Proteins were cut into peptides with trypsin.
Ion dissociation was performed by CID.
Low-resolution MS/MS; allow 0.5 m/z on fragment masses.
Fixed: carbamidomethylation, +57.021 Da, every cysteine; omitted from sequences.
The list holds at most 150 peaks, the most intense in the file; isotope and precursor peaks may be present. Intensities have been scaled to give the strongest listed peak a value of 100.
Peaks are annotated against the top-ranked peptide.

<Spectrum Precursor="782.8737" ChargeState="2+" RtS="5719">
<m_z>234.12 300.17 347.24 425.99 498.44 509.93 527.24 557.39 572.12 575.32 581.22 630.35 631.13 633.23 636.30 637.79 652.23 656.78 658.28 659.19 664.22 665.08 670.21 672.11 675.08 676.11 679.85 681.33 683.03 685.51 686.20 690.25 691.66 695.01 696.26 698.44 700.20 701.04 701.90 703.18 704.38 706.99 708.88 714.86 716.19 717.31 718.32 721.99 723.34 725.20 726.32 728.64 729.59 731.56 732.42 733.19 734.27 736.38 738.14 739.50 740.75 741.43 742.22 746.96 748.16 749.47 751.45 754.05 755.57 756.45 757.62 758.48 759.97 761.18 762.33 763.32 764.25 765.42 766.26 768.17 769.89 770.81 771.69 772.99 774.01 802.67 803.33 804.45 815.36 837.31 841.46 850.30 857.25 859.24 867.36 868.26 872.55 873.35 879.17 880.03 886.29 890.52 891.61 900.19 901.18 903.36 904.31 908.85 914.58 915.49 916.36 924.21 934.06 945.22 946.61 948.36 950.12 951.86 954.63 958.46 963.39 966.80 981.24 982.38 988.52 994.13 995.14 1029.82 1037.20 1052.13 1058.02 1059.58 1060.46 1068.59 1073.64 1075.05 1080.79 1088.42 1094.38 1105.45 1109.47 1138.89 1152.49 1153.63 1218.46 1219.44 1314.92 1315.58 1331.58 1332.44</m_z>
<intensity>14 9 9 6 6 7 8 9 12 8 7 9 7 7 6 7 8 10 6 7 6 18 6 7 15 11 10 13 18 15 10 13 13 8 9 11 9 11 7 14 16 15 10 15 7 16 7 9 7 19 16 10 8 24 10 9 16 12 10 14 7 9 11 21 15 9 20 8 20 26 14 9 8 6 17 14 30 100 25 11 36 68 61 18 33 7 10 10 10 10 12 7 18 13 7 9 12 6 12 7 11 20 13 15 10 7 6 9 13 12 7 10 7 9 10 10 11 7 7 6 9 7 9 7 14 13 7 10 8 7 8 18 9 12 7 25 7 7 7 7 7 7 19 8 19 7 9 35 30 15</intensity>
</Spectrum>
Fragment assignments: 234.12 (y2) | 300.17 (b3) | 347.24 (y3) | 575.32 (y5) | 690.25 (y6) | 762.33 (b7) | 774.01 (p-H2O++) | 803.33 (y7) | 890.52 (y8) | 891.61 (y8 M+1) | 1105.45 (b10) | 1152.49 (y10) | 1153.63 (y10 M+1) | 1218.46 (b11) | 1219.44 (b11 M+1) | 1331.58 (b12) | 1332.44 (b12 M+1)
Proposed peptides: {"[Acetyl]-ADALDM[Oxidation]SLDDLISK": "90%"}
Chemical formula: C65H109N15O27S
Calculated mass: 1563.7338 Da
Explained intensity: 13%
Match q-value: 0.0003
Measured neutral mass: 1563.733 Da
Stretches of unproven order: A1-A3, D5-M6, S13-K14